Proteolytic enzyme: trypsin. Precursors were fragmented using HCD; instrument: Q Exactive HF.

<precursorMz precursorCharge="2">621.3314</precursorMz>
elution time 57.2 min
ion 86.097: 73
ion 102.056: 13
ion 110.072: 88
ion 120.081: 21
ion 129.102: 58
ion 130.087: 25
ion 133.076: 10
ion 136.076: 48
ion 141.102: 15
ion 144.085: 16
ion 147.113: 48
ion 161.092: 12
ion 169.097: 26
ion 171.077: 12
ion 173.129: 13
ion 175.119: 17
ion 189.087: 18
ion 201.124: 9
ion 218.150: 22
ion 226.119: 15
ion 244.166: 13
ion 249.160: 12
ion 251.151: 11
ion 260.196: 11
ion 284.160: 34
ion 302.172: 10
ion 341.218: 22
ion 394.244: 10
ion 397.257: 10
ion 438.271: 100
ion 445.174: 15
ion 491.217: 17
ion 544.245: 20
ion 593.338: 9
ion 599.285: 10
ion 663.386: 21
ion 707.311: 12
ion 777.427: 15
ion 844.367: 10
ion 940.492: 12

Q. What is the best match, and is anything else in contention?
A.
1. TSLYNPQPPPK (99%)

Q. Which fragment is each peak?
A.
147.113 → y1 +K
244.166 → y2 +P
341.218 → y3 +P
438.271 → y4 +P
663.386 → y6 +PQ
777.427 → y7 +N
940.492 → y8 +Y
189.087 → b2 +TS
302.172 → b3 +L
129.102 → y1-H2O
130.087 → y1-NH3
171.077 → b2-H2O
284.160 → b3-H2O
161.092 → a2
173.129 → int(SL-CO)
201.124 → int(SL)
226.119 → int(PQ)
86.097 → Imm-L/I
136.076 → Imm-Y

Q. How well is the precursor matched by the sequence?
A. The calculated value is m/z 621.3299, and the resulting error is +2.5 ppm.